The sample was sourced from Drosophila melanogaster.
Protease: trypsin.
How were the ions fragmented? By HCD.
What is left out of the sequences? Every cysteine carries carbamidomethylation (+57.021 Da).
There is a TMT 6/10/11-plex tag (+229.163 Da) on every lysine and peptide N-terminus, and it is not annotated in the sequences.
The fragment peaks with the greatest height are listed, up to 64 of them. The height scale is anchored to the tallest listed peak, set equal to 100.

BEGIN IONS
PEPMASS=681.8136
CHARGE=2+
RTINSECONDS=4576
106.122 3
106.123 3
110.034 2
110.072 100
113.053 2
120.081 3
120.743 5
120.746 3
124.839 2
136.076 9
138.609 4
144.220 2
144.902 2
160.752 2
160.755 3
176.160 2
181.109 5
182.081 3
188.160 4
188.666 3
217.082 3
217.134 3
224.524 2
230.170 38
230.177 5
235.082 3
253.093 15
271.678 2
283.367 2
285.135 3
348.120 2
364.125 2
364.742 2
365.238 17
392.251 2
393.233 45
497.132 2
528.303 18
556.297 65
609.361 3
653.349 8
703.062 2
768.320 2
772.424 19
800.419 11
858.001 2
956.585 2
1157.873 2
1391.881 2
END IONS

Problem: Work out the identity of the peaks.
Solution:
imm(H): 110.072
imm(F): 120.081
imm(Y): 136.076
y(1): 182.081
intact tag: 230.170
int HD: 253.093
int FH: 285.135
a(1): 365.238
b(1): 393.233
a(2): 528.303
b(2): 556.297
b(3): 653.349
a(4): 772.424
b(4): 800.419

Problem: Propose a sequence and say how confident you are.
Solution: YYPFHDEY
Confidence: 95%

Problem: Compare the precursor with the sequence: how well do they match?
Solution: The expected m/z is 681.8138, making the error -0.3 ppm.